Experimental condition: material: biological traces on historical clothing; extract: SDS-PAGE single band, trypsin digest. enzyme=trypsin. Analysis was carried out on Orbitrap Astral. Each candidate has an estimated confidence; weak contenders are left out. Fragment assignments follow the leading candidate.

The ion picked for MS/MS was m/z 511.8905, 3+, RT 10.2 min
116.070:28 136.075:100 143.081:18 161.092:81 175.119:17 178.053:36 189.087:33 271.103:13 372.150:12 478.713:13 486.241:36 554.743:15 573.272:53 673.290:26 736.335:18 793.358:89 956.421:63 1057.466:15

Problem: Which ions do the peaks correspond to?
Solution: 175.119 -> y1 +R, 486.241 -> y4 +SSH, 573.272 -> y5 +S, 736.335 -> y6 +Y, 793.358 -> y7 +G, 956.421 -> y8 +Y, 478.713 -> y8++, 1057.466 -> y9 +T, 673.290 -> y13++, 189.087 -> b2 +TS, 372.150 -> b5-H2O, 161.092 -> a2, 136.075 -> Imm-Y

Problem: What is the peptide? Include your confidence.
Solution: TSGGSSTYGYSSSHR - 99%

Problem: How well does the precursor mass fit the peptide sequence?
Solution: theoretical_mz=511.8903; error=+0.3 ppm.